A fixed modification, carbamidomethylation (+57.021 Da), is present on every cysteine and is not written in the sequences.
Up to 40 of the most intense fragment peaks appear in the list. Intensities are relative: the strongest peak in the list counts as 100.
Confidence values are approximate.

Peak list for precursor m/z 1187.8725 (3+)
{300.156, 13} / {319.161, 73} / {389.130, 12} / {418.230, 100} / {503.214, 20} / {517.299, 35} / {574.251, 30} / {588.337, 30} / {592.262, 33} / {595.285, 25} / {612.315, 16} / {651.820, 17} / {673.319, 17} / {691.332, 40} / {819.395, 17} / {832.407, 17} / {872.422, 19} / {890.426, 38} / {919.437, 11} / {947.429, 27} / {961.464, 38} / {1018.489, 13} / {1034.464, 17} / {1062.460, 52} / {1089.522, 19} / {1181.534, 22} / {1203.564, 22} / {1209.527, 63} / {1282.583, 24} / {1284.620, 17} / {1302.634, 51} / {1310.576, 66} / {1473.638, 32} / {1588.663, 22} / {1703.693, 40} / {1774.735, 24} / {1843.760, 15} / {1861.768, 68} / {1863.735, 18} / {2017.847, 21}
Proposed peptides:
#1 ELYDAVQAAGANVLEGVSADDYTFDDS[+27.9949]EAVVDGK 0.90
PTMs: formylation on S27
Calculated mass: 3560.5955 Da
Matched intensity: 88%
Cleavages seen: 24 of 33
Species: Segatella baroniae
Peaks accounted for:
{300.156, 13} internal LEG / {319.161, 73} y(3)+ / {389.130, 12} internal SADD / {418.230, 100} y(4)+ / {503.214, 20} b(4)-H2O+ / {517.299, 35} y(5)+ / {574.251, 30} b(5)-H2O+ / {588.337, 30} y(6)+ / {592.262, 33} b(5)+ / {595.285, 25} ? / {612.315, 16} ? / {651.820, 17} ? / {673.319, 17} b(6)-H2O+ / {691.332, 40} b(6)+ / {819.395, 17} b(7)+ / {832.407, 17} y(8)+ / {872.422, 19} b(8)-H2O+ / {890.426, 38} b(8)+ / {919.437, 11} ? / {947.429, 27} y(9)+ / {961.464, 38} b(9)+ / {1018.489, 13} b(10)+ / {1034.464, 17} ? / {1062.460, 52} y(10)+ / {1089.522, 19} b(11)+ / {1181.534, 22} ? / {1203.564, 22} b(12)+ / {1209.527, 63} y(11)+ / {1282.583, 24} ? / {1284.620, 17} b(13)-H2O+ / {1302.634, 51} b(13)+ / {1310.576, 66} y(12)+ / {1473.638, 32} y(13)+ / {1588.663, 22} y(14)+ / {1703.693, 40} y(15)+ / {1774.735, 24} y(16)+ / {1843.760, 15} y(17)-H2O+ / {1861.768, 68} y(17)+ / {1863.735, 18} ? / {2017.847, 21} y(19)+

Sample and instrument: Sample origin: Segatella baroniae B14. Experimental condition: strain: B14; material: cells; medium: M2-B. Protease for the digest: trypsin. MS2 spectra: HCD, acquired on Q Exactive HF.